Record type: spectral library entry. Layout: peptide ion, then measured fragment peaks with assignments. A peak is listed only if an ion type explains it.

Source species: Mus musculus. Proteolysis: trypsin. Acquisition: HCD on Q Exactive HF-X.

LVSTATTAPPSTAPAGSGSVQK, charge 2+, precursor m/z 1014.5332
185.164	1	a2
213.160	2	b2
341.183	1	internal TAPA
383.231	1	b4-H2O
454.266	3	b5-H2O
472.279	2	b5
518.297	1	y5
555.316	2	b6-H2O
642.332	12	y14²⁺
656.365	4	b7-H2O
662.347	2	y7
674.369	2	b7
727.398	7	b8-H2O
745.408	3	b8
830.436	17	y9
901.471	5	y10
1002.528	2	y11
1089.548	5	y12
1186.606	8	y13
1265.658	5	y14-H2O
1283.660	100	y14
1354.700	10	y15
1455.739	5	y16
1556.790	4	y17
Conf.: 99%

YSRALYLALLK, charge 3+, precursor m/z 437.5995
129.103	18	y1-H2O
130.086	14	y1-NH3
136.076	100	immonium Y
147.113	29	y1
157.134	7	internal AL-CO
185.129	17	internal AL
260.198	26	y2
298.213	13	internal LAL
373.280	11	y3
444.316	38	y4
478.242	7	b4
557.405	17	y5
563.330	11	a5
574.361	13	y10²⁺
591.327	32	b5
720.460	6	y6
754.391	31	b6
Conf.: 99%